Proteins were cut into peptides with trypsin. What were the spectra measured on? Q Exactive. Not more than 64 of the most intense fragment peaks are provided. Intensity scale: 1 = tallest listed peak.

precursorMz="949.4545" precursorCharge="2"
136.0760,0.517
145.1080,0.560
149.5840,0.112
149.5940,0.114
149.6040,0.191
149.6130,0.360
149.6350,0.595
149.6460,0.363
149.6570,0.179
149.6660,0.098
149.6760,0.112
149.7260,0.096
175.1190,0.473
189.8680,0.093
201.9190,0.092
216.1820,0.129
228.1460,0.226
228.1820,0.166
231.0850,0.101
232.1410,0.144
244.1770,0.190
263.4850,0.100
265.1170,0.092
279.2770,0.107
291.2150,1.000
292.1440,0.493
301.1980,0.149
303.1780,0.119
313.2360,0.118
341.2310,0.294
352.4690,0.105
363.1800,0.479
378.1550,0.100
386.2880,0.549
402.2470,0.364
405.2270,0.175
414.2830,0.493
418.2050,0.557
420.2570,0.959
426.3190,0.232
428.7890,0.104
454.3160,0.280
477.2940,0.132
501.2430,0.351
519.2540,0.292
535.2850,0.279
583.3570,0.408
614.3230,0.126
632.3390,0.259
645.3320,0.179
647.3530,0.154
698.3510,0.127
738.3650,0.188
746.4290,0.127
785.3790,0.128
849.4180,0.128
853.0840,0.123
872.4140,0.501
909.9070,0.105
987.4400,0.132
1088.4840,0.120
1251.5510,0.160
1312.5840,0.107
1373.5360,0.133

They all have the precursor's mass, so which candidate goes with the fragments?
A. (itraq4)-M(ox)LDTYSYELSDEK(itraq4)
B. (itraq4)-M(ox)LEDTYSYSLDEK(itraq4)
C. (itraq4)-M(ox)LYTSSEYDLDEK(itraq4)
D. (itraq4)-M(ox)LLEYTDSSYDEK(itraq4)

It's D: (itraq4)-M(ox)LLEYTDSSYDEK(itraq4). Matches (b and y ions) = 5 for A, 5 for B, 5 for C and 12 for D.

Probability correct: 0.99
Interpreted peaks: 136.08 is immonium Y, 145.11 is tag ion, 291.22 is y1, 292.14 is b1, 341.23 is b2-64, 402.25 is y2-18, 405.23 is b2, 420.26 is y2, 454.32 is b3-64, 535.29 is y3, 583.36 is b4-64, 647.35 is b4, 698.35 is y4, 785.38 is y5, 872.41 is y6, 987.44 is y7, 1088.48 is y8, 1251.55 is y9